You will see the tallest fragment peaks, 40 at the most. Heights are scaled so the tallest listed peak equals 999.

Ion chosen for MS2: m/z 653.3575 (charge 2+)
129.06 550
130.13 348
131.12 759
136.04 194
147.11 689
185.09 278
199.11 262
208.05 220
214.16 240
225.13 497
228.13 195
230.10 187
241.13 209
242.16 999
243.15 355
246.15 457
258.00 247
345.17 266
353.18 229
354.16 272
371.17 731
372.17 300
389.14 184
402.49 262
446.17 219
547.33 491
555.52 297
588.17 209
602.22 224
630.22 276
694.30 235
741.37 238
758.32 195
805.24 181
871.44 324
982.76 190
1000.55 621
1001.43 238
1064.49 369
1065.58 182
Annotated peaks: 147.11 = y(1), 246.15 = y(2), 345.17 = y(3), 446.17 = y(4), 547.33 = y(5), 694.30 = y(6), 1064.49 = y(9), 242.16 = b(2), 371.17 = b(3), 129.06 = y(1)-H2O, 228.13 = y(2)-H2O, 225.13 = b(2)-NH3, 353.18 = b(3)-H2O, 354.16 = b(3)-NH3, 741.37 = b(6)-H2O, 214.16 = a(2), 1065.58 = y(9)+i
Sequence: IQELQM(ox)TTVVK
Conf.: 99%
Modifications: oxidation on M6
Intensity explained: 51%
Backbone bonds with an ion: 8 of 10
Species: Rattus norvegicus
Measured neutral mass: 1304.700 Da
Order taken from the database: I1-Q2, L4-Q5

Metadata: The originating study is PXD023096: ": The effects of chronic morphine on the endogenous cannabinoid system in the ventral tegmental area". This one is from Rattus norvegicus. Sample details: strain: Sprague Dawley; material: ventral tegmental area tissue; extract: RIPA lysate, SDS-PAGE in-gel trypsin digest. Spectra from Orbitrap Fusion Lumos. Fragments were measured at unit resolution, so match them within 0.5 m/z.